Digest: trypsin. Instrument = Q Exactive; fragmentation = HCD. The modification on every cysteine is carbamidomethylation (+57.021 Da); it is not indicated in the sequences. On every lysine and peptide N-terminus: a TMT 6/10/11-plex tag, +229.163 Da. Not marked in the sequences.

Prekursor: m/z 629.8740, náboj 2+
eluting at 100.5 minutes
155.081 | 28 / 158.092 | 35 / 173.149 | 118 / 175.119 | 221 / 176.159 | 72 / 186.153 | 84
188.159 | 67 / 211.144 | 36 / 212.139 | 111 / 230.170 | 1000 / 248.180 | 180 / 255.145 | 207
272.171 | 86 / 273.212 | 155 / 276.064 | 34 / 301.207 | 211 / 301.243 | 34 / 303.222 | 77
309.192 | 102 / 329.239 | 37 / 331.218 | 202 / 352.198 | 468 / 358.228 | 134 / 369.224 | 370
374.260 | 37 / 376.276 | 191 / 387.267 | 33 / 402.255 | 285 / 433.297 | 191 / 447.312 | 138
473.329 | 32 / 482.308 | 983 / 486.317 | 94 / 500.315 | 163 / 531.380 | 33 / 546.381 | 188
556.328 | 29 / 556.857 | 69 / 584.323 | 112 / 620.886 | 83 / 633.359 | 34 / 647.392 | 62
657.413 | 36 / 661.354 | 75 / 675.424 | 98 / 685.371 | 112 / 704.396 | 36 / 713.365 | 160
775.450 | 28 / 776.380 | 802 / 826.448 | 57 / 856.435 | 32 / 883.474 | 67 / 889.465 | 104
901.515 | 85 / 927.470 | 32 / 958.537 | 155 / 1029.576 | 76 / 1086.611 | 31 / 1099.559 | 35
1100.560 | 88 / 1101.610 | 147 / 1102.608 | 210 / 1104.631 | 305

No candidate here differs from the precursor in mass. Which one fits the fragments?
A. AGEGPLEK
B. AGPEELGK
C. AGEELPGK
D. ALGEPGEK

B

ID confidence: 0.99
Ion assignments: 230.170 whole tag | 301.207 b1+ | 376.276 y1+ | 433.297 y2+ | 546.381 y3+ | 713.365 b5+ | 273.212 a1+ | 958.537 y7+ | 358.228 b2+ | 584.323 b4+ | 685.371 a5+ | 675.424 y4+ | 901.515 y6+ | 883.474 b7+ | 826.448 b6+ | 657.413 y4-H2O+ | 556.328 a4+
Likely also present: TAVCDIPPR, charge 2, m/z 629.34; its peaks: 175.119 y1+ | 272.171 y2+ | 369.224 y3+ | 402.255 b2+ | 482.308 y4+ | 661.354 b4+ | 776.380 b5+ | 856.435 y7+ | 889.465 b6+ | 927.470 y8+